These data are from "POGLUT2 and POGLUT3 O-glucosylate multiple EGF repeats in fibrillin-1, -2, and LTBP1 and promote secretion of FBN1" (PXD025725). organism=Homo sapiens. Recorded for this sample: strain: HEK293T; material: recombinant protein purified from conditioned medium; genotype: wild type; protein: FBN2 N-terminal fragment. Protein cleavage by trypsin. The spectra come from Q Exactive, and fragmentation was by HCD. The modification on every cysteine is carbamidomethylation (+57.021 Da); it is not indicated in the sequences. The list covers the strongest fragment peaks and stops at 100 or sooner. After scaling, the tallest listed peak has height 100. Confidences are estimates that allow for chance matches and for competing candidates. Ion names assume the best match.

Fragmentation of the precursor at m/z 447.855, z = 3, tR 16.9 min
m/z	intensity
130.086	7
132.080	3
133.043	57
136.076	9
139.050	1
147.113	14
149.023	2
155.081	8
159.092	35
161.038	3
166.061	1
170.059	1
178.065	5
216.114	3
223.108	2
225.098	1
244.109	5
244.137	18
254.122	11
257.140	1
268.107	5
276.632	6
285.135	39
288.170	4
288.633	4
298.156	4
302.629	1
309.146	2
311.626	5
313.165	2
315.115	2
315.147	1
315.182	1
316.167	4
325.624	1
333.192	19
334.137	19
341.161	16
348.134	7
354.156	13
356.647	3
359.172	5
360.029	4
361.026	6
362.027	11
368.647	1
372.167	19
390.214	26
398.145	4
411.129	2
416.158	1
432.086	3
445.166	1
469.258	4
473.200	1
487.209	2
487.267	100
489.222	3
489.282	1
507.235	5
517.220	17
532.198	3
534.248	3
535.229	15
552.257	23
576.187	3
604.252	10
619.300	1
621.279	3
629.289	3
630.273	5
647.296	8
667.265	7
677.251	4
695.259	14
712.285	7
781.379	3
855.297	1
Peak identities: [(130.086, "y1-NH3"), (133.043, "imm C(cam)"), (136.076, "imm Y"), (147.113, "y1"), (155.081, "internal-PG"), (159.092, "imm W"), (216.114, "internal-GW-CO"), (225.098, "internal-HS"), (244.109, "internal-GW"), (244.137, "y4 2+"), (257.140, "a2"), (285.135, "b2"), (315.115, "internal-CPG"), (315.182, "y2-H2O"), (316.167, "y2-NH3"), (333.192, "y2"), (341.161, "internal-PGW"), (348.134, "b5 2+"), (354.156, "b3-H2O"), (372.167, "b3"), (390.214, "y3"), (469.258, "y4-H2O"), (487.267, "y4"), (507.235, "a4"), (517.220, "b4-H2O"), (535.229, "b4"), (630.273, "y5-NH3"), (647.296, "y5"), (667.265, "a5"), (677.251, "b5-H2O"), (695.259, "b5"), (855.297, "b6")]
ID: FHSYCCPGWK
P(correct): 99%
Formula: C61H80N16O15S2
Calculated mass: 1340.5430 Da
Explained intensity: 72%
Bond coverage: 8 of 9
From protein: Fibrillin-2 (FBN2, P35556)
Protein positions: 93-102
Organism: Homo sapiens
Observed mass: 1340.543 Da
Residues the ladder does not order: F1-H2